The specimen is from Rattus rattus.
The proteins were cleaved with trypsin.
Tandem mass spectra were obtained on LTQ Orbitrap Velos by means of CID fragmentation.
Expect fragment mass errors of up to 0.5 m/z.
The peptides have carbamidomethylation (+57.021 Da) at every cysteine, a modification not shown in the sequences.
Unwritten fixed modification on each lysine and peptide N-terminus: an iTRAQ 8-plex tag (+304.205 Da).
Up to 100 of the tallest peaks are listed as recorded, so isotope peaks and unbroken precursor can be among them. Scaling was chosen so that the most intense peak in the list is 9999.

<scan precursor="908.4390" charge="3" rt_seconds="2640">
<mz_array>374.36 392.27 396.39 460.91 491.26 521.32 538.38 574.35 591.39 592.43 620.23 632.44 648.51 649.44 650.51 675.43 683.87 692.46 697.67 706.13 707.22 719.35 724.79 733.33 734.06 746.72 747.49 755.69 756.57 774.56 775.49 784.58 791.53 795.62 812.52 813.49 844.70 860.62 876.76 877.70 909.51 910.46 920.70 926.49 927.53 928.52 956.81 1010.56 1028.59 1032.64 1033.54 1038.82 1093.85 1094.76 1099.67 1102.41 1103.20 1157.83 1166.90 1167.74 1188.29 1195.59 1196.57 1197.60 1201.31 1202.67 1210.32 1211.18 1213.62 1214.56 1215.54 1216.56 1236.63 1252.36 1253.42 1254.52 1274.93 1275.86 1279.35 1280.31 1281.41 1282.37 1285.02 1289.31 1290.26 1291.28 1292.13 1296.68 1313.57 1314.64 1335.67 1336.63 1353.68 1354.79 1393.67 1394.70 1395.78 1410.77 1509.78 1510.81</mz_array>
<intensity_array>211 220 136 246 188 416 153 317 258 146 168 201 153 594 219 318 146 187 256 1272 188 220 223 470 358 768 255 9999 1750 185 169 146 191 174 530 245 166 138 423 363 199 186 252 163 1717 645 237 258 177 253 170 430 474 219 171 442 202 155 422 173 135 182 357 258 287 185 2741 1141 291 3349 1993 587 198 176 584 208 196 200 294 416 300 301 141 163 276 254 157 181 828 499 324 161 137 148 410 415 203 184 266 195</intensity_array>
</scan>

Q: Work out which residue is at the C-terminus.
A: Arginine [R].

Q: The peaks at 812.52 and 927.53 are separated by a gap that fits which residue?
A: The two peaks differ by 115.01; this matches aspartate (D), residue mass 115.03.

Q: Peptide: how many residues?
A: The peptide has 20 residues.

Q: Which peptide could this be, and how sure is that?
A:
* SEQYDTADVPTYEEVTPYRR | very high

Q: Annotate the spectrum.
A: 392.27 b1, 521.32 b2, 574.35 y4-NH3, 591.39 y4, 649.44 b3, 650.51 b3 M+1, 675.43 y5-NH3, 706.13 y11++ or b10++, 755.69 y12++, 812.52 b4, 813.49 b4 M+1, 920.70 y7, 927.53 b5, 928.52 b5 M+1, 1010.56 b6-H2O, 1032.64 y8-NH3, 1033.54 y8-NH3 M+1, 1196.57 b8-H2O, 1214.56 b8, 1215.54 b8 M+1, 1313.57 b9 or y10, 1509.78 y12, 1510.81 y12 M+1